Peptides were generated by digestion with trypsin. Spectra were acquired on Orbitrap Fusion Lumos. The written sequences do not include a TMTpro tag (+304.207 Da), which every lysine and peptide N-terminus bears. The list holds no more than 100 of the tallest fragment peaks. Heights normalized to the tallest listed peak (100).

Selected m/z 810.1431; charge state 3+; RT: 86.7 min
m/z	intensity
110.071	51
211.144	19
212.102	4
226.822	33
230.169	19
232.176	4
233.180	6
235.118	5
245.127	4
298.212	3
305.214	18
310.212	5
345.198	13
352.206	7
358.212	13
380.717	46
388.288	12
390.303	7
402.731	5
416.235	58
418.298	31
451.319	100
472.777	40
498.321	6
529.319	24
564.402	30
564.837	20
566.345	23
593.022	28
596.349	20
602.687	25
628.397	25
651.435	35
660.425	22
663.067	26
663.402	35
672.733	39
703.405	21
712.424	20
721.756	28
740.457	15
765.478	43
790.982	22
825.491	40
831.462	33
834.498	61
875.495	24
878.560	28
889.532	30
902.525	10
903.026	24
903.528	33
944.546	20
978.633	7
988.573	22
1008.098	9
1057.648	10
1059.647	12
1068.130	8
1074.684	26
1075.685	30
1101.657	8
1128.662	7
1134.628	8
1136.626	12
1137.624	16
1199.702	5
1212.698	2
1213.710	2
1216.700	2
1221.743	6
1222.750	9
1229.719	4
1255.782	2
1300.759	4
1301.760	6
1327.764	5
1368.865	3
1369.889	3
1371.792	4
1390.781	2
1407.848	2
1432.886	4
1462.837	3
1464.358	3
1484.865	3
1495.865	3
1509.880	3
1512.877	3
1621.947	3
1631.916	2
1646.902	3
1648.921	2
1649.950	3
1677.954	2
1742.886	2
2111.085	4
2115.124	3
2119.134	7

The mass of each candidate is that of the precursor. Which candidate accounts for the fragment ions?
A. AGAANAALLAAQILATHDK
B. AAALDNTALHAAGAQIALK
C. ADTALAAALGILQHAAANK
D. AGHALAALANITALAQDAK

Option: A; peptide: AGAANAALLAAQILATHDK. b and y ions matched: 17 for A, 3 for B, 1 for C and 2 for D.

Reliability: almost certain
Labelled peaks:
| m/z | ion |
|---|---|
| 110.071 | Imm-H |
| 298.212 | int(ALL) |
| 305.214 | intact tag |
| 352.206 | y3(2+) |
| 402.731 | y4(2+) |
| 451.319 | y1 |
| 566.345 | y2 |
| 703.405 | y3 |
| 831.462 | b7 |
| 875.495 | y5 |
| 944.546 | b8 |
| 988.573 | y6 |
| 1101.657 | y7 |
| 1128.662 | b10 |
| 1199.702 | b11 |
| 1212.698 | y8-17 |
| 1213.710 | y8-17 M+1 |
| 1229.719 | y8 |
| 1300.759 | y9 |
| 1301.760 | y9 M+1 |
| 1327.764 | b12 |
| 1371.792 | y10 |
| 1484.865 | y11 |